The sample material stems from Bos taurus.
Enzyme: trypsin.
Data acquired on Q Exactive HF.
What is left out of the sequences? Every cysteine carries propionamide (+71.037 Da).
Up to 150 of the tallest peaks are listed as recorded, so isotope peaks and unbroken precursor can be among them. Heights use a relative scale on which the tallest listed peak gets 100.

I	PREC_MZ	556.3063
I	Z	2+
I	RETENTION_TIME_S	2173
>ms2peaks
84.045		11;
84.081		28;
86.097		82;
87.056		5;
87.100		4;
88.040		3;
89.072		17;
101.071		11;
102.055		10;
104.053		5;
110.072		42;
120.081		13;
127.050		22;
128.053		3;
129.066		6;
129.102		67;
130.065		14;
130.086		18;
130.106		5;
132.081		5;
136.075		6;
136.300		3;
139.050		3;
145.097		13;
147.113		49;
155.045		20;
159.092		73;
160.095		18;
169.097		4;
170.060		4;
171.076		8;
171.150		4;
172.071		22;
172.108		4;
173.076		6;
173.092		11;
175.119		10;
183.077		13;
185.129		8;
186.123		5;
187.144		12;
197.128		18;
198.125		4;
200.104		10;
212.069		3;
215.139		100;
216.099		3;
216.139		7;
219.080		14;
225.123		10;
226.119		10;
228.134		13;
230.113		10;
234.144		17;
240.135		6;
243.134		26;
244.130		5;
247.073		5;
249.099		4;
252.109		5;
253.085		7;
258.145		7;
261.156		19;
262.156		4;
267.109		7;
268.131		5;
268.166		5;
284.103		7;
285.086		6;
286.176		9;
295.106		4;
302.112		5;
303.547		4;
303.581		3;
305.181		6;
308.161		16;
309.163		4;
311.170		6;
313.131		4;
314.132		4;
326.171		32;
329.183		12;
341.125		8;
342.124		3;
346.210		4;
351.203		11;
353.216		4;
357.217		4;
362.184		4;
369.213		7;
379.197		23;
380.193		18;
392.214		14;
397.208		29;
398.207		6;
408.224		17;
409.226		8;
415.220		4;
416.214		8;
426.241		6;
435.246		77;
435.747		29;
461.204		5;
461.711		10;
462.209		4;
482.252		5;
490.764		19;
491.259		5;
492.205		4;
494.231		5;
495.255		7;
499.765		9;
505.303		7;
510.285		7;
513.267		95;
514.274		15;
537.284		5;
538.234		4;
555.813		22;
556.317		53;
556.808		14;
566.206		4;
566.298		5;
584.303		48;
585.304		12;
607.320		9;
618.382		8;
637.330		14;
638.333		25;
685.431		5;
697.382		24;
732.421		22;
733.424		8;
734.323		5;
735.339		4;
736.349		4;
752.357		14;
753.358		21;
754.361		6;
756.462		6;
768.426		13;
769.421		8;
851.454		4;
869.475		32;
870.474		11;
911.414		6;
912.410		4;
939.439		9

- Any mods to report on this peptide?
  No modification to report.

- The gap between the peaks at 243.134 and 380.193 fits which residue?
  With a residue mass of 137.059, histidine (H) matches the gap of 137.059.

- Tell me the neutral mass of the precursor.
  1110.598 Da. Working: subtract the proton mass 1.00728 from the m/z, then multiply by 2.

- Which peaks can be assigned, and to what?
    84.05 immonium E-H2O
  84.08 immonium K-NH3
  86.10 immonium L/I
  87.06 immonium N
  87.10 immonium L/I isotope
  102.06 immonium E
  110.07 immonium H
  129.10 y1-H2O+
  130.09 y1-NH3+
  130.11 y1-H2O+ isotope
  147.11 y1+
  215.14 a2+
  225.12 b2-H2O+
  234.14 y2+
  243.13 b2+
  305.18 y3+
  362.18 b3-H2O+
  380.19 b3+
  392.21 y4+
  426.24 y8-H2O++
  435.25 y8++
  435.75 y8++ isotope
  490.76 y9-H2O++
  491.26 y9-NH3++
  494.23 b4+
  499.77 y9++
  505.30 y5+
  607.32 b5+
  618.38 y6+
  732.42 y7+
  733.42 y7+ isotope
  869.48 y8+
  870.47 y8+ isotope

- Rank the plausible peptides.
  * IEHNLLSASK	secure, 99%